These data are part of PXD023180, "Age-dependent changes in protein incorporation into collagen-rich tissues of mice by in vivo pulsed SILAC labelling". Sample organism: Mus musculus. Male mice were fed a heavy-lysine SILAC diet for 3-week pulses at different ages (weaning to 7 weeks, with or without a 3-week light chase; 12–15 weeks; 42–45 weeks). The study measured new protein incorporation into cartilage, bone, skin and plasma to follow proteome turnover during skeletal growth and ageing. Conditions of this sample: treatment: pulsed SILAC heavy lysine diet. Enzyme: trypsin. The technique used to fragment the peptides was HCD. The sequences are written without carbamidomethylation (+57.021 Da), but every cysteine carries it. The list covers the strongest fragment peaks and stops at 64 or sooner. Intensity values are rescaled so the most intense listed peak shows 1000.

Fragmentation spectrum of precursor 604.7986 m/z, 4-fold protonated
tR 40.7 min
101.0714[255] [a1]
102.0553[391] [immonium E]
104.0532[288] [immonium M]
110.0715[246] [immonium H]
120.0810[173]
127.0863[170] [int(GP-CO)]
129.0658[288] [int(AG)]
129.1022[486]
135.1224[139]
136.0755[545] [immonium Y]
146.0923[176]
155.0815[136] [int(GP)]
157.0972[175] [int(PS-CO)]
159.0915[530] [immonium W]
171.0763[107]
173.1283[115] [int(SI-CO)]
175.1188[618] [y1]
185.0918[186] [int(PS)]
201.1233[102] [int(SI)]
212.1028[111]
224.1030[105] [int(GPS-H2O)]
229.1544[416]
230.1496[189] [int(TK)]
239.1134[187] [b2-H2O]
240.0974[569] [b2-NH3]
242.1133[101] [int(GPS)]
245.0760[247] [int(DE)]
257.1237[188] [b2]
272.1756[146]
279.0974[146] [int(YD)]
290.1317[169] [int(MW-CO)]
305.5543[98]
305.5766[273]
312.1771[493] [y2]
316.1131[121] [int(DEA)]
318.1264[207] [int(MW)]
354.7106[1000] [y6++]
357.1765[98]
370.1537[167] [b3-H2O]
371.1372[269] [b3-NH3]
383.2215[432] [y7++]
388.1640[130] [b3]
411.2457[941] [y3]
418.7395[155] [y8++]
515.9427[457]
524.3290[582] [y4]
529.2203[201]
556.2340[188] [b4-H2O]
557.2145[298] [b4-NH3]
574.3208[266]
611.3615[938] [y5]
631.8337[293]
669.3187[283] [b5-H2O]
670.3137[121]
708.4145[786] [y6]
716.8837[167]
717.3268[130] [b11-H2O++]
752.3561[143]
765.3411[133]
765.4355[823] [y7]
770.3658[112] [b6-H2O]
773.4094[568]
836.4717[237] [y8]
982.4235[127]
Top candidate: QQMWITKQEYDEAGPSIVHR (0.99)
Mass error: +0.5 ppm | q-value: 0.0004 | Protein: Actin, alpha skeletal muscle (Acta1, P68134) | Location: 355-374 | Organism: Mus musculus | Order taken from the database: W4-E12